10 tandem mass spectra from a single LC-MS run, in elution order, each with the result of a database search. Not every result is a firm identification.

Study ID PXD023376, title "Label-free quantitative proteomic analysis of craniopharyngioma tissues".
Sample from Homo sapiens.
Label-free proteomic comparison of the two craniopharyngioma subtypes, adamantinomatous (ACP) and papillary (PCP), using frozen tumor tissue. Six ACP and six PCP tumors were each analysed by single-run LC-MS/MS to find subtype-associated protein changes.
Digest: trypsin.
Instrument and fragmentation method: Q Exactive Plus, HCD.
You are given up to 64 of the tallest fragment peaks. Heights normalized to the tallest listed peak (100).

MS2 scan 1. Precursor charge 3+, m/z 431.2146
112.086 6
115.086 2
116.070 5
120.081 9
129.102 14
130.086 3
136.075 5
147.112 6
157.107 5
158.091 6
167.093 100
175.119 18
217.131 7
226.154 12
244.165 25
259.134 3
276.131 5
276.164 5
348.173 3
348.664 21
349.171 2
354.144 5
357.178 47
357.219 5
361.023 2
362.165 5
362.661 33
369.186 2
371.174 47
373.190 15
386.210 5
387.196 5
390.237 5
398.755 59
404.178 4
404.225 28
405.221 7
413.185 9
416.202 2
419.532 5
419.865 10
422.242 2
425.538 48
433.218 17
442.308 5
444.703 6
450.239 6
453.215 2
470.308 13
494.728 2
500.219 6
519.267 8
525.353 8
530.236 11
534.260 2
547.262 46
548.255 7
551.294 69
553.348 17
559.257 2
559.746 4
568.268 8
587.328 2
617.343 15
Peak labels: 112.086 is imm. R-NH3, 120.081 is imm. F, 157.107 is y1-H2O, 158.091 is y1-NH3, 175.119 is y1, 276.164 is y2, 362.165 is b5-H2O²⁺, 362.661 is b5-NH3²⁺, 371.174 is b5²⁺, 373.190 is y5²⁺, 386.210 is y3-H2O, 387.196 is y3-NH3, 404.225 is y3, 405.221 is a3, 425.538 is prec-NH3³⁺, 433.218 is b3, 444.703 is b6²⁺, 494.728 is y7²⁺, 500.219 is b7-NH3²⁺, 519.267 is a4, 530.236 is b4-NH3, 547.262 is b4, 551.294 is y4, 559.257 is b8²⁺, 568.268 is y8²⁺
Assignment: RFENH[Carbamidomethyl]FQTR, probability 90%
Theoretical neutral mass: 1290.6218 Da; Precursor mass error: +0.2 ppm; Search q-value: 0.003; Residues whose order the peaks leave open: none

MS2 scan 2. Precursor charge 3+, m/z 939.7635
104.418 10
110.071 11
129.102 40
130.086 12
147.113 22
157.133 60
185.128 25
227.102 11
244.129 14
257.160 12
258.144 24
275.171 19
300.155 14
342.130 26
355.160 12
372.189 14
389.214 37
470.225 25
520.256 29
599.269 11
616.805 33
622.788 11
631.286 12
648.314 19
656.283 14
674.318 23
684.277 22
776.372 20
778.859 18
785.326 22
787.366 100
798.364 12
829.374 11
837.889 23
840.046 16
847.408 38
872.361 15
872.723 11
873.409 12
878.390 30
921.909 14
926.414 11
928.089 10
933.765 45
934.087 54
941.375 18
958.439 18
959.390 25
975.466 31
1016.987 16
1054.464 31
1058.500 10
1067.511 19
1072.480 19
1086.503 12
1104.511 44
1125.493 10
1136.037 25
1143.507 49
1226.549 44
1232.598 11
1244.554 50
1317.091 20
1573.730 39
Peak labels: 110.071 is imm. H, 129.102 is y1-H2O, 130.086 is y1-NH3, 147.113 is y1, 157.133 is a2, 185.128 is b2, 227.102 is internal PE, 244.129 is internal DK, 257.160 is y2-H2O, 258.144 is y2-NH3, 275.171 is y2, 300.155 is b3, 342.130 is internal PED, 372.189 is y3-NH3, 389.214 is y3, 470.225 is internal PEDK, 520.256 is y4, 599.269 is internal PEDKE, 616.805 is y10²⁺, 622.788 is b12²⁺, 631.286 is y5-NH3, 648.314 is y5, 656.283 is a6, 674.318 is y11²⁺, 684.277 is b6, 776.372 is y6, 778.859 is y13-NH3²⁺, 785.326 is b7, 787.366 is y13²⁺, 829.374 is y14-NH3²⁺, 837.889 is y14²⁺, 840.046 is y22³⁺, 847.408 is y7, 872.361 is b8, 873.409 is y15²⁺, 878.390 is y23³⁺, 921.909 is b17²⁺, 933.765 is prec-H2O³⁺, 934.087 is prec-NH3³⁺, 941.375 is b9-H2O, 958.439 is y8-NH3, 959.390 is b9, 975.466 is y8, 1016.987 is y18²⁺, 1054.464 is b10-H2O, 1058.500 is y19-H2O²⁺, 1067.511 is y19²⁺, 1072.480 is b10, 1086.503 is y9-H2O, 1104.511 is y9, 1125.493 is b11-H2O, 1136.037 is y20²⁺, 1143.507 is b11, 1226.549 is b12-H2O, 1232.598 is y10, 1244.554 is b12, 1317.091 is y23²⁺, 1573.730 is y13
Assignment: AIN[Deamidated]SC[Carbamidomethyl]HTSSLATPEDKEQAQQMNQK, probability 99%
Theoretical neutral mass: 2816.2705 Da; Precursor mass error: -0.7 ppm; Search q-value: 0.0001; Residues whose order the peaks leave open: A1-I2, S4-C5, P13-E14

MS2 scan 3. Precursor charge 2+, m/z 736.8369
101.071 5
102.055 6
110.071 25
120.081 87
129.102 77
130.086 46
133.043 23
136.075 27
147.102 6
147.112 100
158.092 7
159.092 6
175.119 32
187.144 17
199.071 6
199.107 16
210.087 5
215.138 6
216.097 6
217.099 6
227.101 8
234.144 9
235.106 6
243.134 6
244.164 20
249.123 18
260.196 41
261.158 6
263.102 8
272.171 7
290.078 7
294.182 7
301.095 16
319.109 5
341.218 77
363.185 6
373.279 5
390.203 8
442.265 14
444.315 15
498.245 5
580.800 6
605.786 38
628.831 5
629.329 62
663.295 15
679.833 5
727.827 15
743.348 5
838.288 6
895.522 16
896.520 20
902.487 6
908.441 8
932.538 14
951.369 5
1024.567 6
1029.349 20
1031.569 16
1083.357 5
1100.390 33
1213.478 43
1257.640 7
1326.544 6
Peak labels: 110.071 is imm. H, 120.081 is imm. F, 129.102 is y1-H2O, 130.086 is y1-NH3, 147.112 is y1, 216.097 is internal TN, 235.106 is a2, 260.196 is y2, 263.102 is b2, 373.279 is y3, 444.315 is y4, 498.245 is y9²⁺, 605.786 is y11²⁺, 663.295 is y12²⁺, 727.827 is prec-H2O²⁺, 908.441 is y8, 1029.349 is b9, 1083.357 is b10-NH3, 1100.390 is b10, 1213.478 is b11, 1326.544 is b12
Assignment: FDTNSHN[Ammonia-loss]DDALLK, probability 65%; or another sequence or form, probability 35%

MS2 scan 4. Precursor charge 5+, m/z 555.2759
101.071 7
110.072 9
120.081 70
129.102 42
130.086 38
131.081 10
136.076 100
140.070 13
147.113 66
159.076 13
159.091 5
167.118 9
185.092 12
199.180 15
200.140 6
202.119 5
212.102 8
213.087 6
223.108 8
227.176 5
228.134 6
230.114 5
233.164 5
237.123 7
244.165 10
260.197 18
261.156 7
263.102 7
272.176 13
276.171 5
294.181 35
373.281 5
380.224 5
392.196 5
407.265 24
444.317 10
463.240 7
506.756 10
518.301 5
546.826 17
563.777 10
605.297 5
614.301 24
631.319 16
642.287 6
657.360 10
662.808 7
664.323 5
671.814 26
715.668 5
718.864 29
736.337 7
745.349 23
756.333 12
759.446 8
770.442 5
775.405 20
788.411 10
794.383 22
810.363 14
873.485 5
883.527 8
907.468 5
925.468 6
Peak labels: 101.071 is imm. Q, 110.072 is imm. H, 120.081 is imm. F, 129.102 is y1-H2O, 130.086 is y1-NH3, 131.081 is a2, 136.076 is imm. Y, 147.113 is y1, 159.076 is b2, 199.180 is internal LL-CO, 202.119 is internal QT-CO, 212.102 is internal QT-H2O, 227.176 is internal LL, 230.114 is internal QT, 260.197 is y2, 263.102 is internal FD, 276.171 is internal FK, 373.281 is y3, 444.317 is y4, 463.240 is y8²⁺, 506.756 is y9²⁺, 563.777 is y10²⁺, 605.297 is y11-H2O²⁺, 614.301 is y11²⁺, 662.808 is y12-H2O²⁺, 671.814 is y12²⁺, 736.337 is y13-H2O²⁺, 745.349 is y13²⁺, 788.411 is y7, 907.468 is y8-H2O, 925.468 is y8
Assignment: TGQIFKQTYSKFDTNSHNDDALLK with an M+1 precursor, probability 40%; or TGQIFKQ[Deamidated]TYSKFDTNSHNDDALLK, probability 30%; or TGQ[Deamidated]IFKQTYSKFDTNSHNDDALLK, probability 25%

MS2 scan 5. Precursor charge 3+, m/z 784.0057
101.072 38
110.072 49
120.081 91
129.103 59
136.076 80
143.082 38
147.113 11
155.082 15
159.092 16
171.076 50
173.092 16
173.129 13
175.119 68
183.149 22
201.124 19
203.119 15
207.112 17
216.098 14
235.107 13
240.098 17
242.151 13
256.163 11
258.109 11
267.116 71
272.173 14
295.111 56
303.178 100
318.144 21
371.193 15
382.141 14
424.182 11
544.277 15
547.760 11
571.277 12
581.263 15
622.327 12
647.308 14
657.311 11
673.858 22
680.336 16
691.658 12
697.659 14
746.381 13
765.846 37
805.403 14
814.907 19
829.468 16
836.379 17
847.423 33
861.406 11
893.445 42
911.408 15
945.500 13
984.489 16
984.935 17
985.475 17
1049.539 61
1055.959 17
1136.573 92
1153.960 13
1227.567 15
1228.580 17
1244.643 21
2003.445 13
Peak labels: 101.072 is imm. Q, 110.072 is imm. H, 120.081 is imm. F, 175.119 is y1, 267.116 is a2, 295.111 is b2, 318.144 is b3-CH4SO, 382.141 is b3, 547.760 is y9-H2O²⁺, 647.308 is y5, 746.381 is y6, 765.846 is y13²⁺, 847.423 is y7, 911.408 is y16²⁺, 984.489 is y8, 984.935 is y17²⁺, 1227.567 is y10, 1228.580 is y10 iso1
Assignment: M[Oxidation]FSFSGFDSTN[Deamidated]QHTVQTENR, probability 80%; or M[Oxidation]FSFSGFDSTNQ[Deamidated]HTVQTENR, probability 15%

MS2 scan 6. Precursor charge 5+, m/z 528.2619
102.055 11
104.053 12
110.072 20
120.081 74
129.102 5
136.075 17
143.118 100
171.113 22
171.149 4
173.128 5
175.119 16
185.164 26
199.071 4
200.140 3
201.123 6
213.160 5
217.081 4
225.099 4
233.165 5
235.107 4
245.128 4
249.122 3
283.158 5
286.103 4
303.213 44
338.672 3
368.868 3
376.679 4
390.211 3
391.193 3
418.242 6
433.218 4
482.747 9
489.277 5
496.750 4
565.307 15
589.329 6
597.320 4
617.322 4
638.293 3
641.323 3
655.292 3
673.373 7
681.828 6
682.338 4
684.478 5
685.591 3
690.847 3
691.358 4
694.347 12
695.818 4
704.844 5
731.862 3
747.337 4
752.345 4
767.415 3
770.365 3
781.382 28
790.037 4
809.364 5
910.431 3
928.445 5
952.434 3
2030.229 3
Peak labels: 102.055 is imm. E, 104.053 is imm. M, 110.072 is imm. H, 120.081 is imm. F, 136.075 is imm. Y, 143.118 is a2, 171.113 is b2, 173.128 is internal LS-CO, 175.119 is y1, 185.164 is internal VL-CO, 199.071 is internal SE-H2O, 201.123 is internal LS, 213.160 is internal VL, 217.081 is internal SE, 225.099 is internal SH, 235.107 is internal FS, 283.158 is y4²⁺, 303.213 is y2, 338.672 is y5-H2O²⁺, 391.193 is y6²⁺, 418.242 is y3, 565.307 is y4, 638.293 is y10²⁺, 694.347 is y5, 752.345 is y12²⁺, 781.382 is y6, 790.037 is y19³⁺, 809.364 is y13²⁺, 910.431 is y7-H2O, 928.445 is y7
Assignment: AVVLSHYIHNLS[Formyl]SEMFSEFDKR, probability 70%; or AVVLSHYIHNLSS[Formyl]EMFSEFDKR, probability 15%; or another sequence or form, probability 15%

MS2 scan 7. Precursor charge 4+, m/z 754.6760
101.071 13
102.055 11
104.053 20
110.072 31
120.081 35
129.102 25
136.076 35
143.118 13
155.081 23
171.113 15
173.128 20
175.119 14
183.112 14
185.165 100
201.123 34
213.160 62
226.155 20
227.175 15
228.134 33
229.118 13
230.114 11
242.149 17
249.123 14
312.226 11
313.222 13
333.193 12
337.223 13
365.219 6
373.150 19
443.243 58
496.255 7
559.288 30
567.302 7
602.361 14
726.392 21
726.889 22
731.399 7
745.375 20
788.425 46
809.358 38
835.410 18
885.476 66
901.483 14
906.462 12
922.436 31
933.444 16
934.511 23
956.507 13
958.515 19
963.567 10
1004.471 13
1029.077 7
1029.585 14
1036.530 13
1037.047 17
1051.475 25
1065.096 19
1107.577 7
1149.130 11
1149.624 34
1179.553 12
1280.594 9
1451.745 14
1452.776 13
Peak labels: 102.055 is imm. E, 104.053 is imm. M, 110.072 is imm. H, 136.076 is imm. Y, 175.119 is y1, 185.165 is a2, 213.160 is b2, 228.134 is internal VAG, 242.149 is internal AGL, 312.226 is b3, 365.219 is internal PGPI, 443.243 is y8²⁺, 496.255 is internal PGPIM, 602.361 is y5, 726.392 is y14²⁺, 726.889 is y14²⁺ iso1, 731.399 is y6, 788.425 is y7, 885.476 is y8, 956.507 is y9, 963.567 is b19²⁺, 1029.077 is b20²⁺, 1029.585 is b20²⁺ iso1, 1149.130 is y22²⁺, 1149.624 is y22²⁺ iso1, 1451.745 is y14
Assignment: LVVAGLYPKPTLTAHPGPIMAPGESLNLR with an M+3 precursor, probability 90%
Theoretical neutral mass: 3011.6630 Da; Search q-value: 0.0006; Residues whose order the peaks leave open: L1-V2, A4-Y7, P8-H15, P16-I19, S25-L28

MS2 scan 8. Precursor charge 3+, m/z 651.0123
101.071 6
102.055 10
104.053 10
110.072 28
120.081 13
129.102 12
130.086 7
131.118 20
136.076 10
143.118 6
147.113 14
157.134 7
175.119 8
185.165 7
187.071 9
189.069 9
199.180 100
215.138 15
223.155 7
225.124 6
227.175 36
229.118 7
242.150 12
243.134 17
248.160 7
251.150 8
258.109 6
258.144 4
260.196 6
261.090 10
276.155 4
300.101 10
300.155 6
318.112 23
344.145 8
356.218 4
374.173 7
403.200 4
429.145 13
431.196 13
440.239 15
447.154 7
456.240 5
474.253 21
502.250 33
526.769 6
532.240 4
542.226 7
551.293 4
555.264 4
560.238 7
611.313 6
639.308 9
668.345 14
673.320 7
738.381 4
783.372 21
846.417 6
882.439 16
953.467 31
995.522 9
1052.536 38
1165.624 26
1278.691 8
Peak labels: 101.071 is imm. Q, 102.055 is imm. E, 104.053 is imm. M, 110.072 is imm. H, 129.102 is y1-H2O, 130.086 is y1-NH3, 147.113 is y1, 187.071 is internal EG, 189.069 is internal GM, 199.180 is a2, 215.138 is internal LE-CO, 225.124 is internal LE-H2O, 227.175 is b2, 243.134 is internal LE, 258.144 is y2-H2O, 261.090 is internal ME, 276.155 is y2, 300.101 is internal EGM-H2O, 300.155 is internal LEG, 318.112 is internal EGM, 356.218 is b3, 374.173 is internal MEL, 431.196 is internal LEGM, 447.154 is internal EGME, 502.250 is y4, 526.769 is y9²⁺, 639.308 is y5, 673.320 is b6, 738.381 is y6, 953.467 is y8, 1052.536 is y9, 1165.624 is y10
Assignment: LLEGMELIVSQVHPET[Formyl]K, probability 75%; or LLEGMELIVS[Formyl]QVHPETK, probability 10%; or another sequence or form, probability 15%

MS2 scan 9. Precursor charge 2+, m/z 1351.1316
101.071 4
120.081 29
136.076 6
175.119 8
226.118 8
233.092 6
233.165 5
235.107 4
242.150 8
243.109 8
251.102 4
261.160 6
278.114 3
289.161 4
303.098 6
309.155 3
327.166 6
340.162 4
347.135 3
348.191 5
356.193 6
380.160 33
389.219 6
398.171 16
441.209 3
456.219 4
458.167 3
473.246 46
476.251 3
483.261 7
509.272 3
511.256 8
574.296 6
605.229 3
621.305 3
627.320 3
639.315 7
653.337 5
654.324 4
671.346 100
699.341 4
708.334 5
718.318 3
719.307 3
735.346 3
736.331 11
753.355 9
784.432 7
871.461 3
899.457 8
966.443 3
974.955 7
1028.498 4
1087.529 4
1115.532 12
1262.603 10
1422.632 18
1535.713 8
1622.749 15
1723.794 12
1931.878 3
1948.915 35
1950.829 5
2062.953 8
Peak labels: 101.071 is imm. Q, 120.081 is imm. F, 136.076 is imm. Y, 175.119 is y1, 226.118 is internal PQ, 233.092 is b2-H2O, 233.165 is internal FL-CO, 235.107 is internal SF, 242.150 is internal LQ, 243.109 is internal QN, 251.102 is b2, 261.160 is internal FL, 289.161 is y2, 309.155 is internal PQT-H2O, 327.166 is internal PQT, 340.162 is internal QNP, 348.191 is internal SFL, 356.193 is internal LQN, 380.160 is b3-H2O, 389.219 is internal FLQ, 398.171 is b3, 441.209 is internal NPQT, 456.219 is y4-NH3, 473.246 is y4, 476.251 is internal SFLQ, 483.261 is a4, 511.256 is b4, 574.296 is y5, 621.305 is b5-H2O, 639.315 is b5, 653.337 is y6-H2O, 654.324 is y6-NH3, 671.346 is y6, 735.346 is b6-H2O, 736.331 is b6-NH3, 753.355 is b6, 784.432 is y7, 899.457 is y8, 966.443 is y17-NH3²⁺, 974.955 is y17²⁺, 1028.498 is y9, 1115.532 is y10, 1262.603 is y11, 1422.632 is y12, 1535.713 is y13, 1622.749 is y14, 1723.794 is y15, 1931.878 is y17-NH3, 1948.915 is y17, 2062.953 is y18
Assignment: YSFLQNPQTSLC[Carbamidomethyl]FSES[Formyl]IPTPSNR, probability 90%
Theoretical neutral mass: 2700.2490 Da; Precursor mass error: -0.1 ppm; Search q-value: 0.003; Residues whose order the peaks leave open: Y1-S2, P7-Q8, P20-S21

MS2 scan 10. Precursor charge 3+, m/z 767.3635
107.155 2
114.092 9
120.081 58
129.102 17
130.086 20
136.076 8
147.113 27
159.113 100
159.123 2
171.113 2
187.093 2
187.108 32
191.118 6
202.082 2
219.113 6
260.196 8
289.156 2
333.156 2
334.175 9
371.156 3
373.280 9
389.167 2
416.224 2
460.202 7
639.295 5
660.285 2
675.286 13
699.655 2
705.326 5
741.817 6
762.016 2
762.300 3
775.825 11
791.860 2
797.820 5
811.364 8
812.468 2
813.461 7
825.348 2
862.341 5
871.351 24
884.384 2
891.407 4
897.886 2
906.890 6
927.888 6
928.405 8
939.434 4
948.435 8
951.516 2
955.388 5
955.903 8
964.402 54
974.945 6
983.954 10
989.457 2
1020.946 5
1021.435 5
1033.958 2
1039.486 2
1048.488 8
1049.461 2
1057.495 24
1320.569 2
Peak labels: 120.081 is imm. F, 129.102 is y1-H2O, 130.086 is y1-NH3, 136.076 is imm. Y, 147.113 is y1, 159.113 is a2, 187.108 is b2, 191.118 is internal FA-CO, 202.082 is internal NS, 219.113 is internal FA, 260.196 is y2, 333.156 is internal FAN, 334.175 is b3, 373.280 is y3, 660.285 is y12²⁺, 705.326 is y19³⁺, 741.817 is y13²⁺, 891.407 is y16²⁺, 939.434 is y17-H2O²⁺, 948.435 is y17²⁺, 951.516 is y8, 974.945 is y18-H2O²⁺, 983.954 is y18²⁺, 1048.488 is y19-H2O²⁺, 1057.495 is y19²⁺
Assignment: SVFANSLVYGASDSNVYDLLK + a calcium ion in place of two protons (+37.947 Da) (site open), probability 90%